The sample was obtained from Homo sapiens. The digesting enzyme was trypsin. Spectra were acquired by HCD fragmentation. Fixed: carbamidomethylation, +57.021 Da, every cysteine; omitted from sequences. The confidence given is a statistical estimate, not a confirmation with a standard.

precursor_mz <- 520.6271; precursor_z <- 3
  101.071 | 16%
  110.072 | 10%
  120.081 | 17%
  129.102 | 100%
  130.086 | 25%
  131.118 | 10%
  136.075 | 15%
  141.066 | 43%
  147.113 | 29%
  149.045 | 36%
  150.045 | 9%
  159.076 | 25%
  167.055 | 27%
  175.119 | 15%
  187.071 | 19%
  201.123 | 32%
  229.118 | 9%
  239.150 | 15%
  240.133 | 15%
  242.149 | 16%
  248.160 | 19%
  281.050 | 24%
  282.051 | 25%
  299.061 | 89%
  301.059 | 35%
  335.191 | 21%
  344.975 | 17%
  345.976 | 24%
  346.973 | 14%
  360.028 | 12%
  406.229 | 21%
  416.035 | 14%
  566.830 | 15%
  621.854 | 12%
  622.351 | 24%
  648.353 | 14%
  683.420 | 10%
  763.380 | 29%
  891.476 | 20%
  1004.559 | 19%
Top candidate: ADLQKLKDELASTK (confidence 99%)
Calculated monoisotopic mass: 1558.8566 Da; Precursor error: +1.8 ppm; Share of listed intensity explained: 43%; Bond coverage: 10 of 13; Precursor neutral mass: 1558.859 Da
Annotation:
| m/z | ion |
|---|---|
| 147.113 | y1 +K |
| 248.160 | y2 +T |
| 335.191 | y3 +S |
| 406.229 | y4 +A |
| 648.353 | y6 +EL |
| 763.380 | y7 +D |
| 891.476 | y8 +K |
| 1004.559 | y9 +L |
| 566.830 | y10²⁺ +K |
| 187.071 | b2 +AD |
| 129.102 | y1-H2O |
| 130.086 | y1-NH3 |
| 621.854 | y11-H2O²⁺ |
| 622.351 | y11-NH3²⁺ |
| 159.076 | a2 |
| 101.071 | imm(Q) |